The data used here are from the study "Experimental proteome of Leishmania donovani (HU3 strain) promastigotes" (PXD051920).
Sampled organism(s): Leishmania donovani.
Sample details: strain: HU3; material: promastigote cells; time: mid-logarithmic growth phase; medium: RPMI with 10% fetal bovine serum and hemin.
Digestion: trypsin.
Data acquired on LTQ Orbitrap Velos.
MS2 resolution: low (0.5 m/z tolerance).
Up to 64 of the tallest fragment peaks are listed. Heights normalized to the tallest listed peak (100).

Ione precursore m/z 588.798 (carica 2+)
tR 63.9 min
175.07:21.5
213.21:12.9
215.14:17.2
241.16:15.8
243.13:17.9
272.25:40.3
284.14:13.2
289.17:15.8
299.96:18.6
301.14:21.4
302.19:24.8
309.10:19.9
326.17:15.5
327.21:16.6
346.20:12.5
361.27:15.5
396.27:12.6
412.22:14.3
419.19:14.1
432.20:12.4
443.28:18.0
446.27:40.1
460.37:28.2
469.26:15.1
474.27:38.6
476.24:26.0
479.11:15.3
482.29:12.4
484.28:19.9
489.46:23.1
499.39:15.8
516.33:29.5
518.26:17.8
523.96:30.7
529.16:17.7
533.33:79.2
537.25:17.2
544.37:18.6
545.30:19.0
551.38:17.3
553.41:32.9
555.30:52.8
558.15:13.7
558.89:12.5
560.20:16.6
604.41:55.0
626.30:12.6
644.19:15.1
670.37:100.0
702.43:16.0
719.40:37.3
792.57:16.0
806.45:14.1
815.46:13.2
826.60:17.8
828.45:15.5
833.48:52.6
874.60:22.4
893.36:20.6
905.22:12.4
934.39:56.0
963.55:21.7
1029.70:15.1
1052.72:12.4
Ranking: {"LETYHNFPR": "99%"}
Formula: C54H77N15O15; Calculated mass: 1175.5724 Da; Explained intensity: 30%; Bonds covered: 7 of 8; Measured neutral mass: 1175.581 Da; Stretches of unproven order: L1-E2
Fragment assignments: y5+ at 670.37; y4+ at 533.33; y7+ at 934.39; y6+ at 833.48; y2+ at 272.25; y4-NH3+ at 516.33; y1+ at 175.07; b2+ at 243.13; a2+ at 215.14; b3-H2O+ at 326.17; y3+ at 419.19; b5-H2O+ at 626.30